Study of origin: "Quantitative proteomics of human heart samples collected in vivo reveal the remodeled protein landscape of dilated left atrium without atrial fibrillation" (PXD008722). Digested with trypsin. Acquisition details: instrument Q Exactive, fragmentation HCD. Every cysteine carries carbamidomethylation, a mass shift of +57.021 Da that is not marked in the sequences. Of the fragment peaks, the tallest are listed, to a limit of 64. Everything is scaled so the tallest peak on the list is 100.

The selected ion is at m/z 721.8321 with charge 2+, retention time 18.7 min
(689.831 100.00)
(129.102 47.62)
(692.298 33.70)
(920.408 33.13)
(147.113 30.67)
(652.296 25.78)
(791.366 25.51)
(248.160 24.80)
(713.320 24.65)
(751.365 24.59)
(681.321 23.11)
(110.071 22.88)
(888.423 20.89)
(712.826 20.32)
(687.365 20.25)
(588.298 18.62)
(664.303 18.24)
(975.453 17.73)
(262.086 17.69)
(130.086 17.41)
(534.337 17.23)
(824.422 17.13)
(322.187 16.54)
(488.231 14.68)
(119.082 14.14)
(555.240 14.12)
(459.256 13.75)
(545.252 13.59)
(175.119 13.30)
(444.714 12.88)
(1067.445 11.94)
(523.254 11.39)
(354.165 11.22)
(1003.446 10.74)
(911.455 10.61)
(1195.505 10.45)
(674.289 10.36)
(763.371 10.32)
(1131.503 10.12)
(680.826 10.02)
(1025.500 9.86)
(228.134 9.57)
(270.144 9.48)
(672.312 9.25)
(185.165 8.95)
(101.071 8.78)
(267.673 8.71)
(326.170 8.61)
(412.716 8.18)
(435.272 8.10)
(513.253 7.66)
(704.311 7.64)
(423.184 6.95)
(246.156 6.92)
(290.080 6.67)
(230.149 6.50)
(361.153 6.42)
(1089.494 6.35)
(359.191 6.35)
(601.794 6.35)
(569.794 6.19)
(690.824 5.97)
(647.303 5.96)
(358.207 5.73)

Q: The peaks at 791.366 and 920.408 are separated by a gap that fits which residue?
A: Observed 129.042, residue mass 129.043, matched to glutamate (E).

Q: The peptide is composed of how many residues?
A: Number of residues: 12.

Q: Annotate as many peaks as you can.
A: 147.11 y1, 248.16 y2, 523.25 y4, 652.30 y5, 751.37 y6, 888.42 y7, 444.71 y7²⁺, 975.45 y8, 488.23 y8²⁺, 1089.49 y9, 545.25 y9²⁺, 601.79 y10²⁺, 354.17 b3, 555.24 b5, 692.30 b6, 791.37 b7, 920.41 b8, 1067.45 b9, 1195.51 b10, 129.10 y1-H2O, 130.09 y1-NH3, 230.15 y2-H2O, 358.21 y3-H2O, 359.19 y3-NH3, 459.26 y4-CH4SO, 588.30 y5-CH4SO, 687.37 y6-CH4SO, 824.42 y7-CH4SO, 412.72 y7-CH4SO²⁺, 911.46 y8-CH4SO, 1025.50 y9-CH4SO, 513.25 y9-CH4SO²⁺, 569.79 y10-CH4SO²⁺, 674.29 b6-H2O, 1003.45 b9-CH4SO, 1131.50 b10-CH4SO, 326.17 a3, 664.30 a6, 763.37 a7, 689.83 p-CH4SO²⁺, 712.83 p-H2O²⁺, 713.32 p-NH3²⁺, 228.13 internal-IN, 101.07 Q immonium, 110.07 H immonium

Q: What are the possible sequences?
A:
1. (pyro)-QEINSHVEM(ox)QTK (prob. 99%)

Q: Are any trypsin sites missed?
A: No missed cleavages.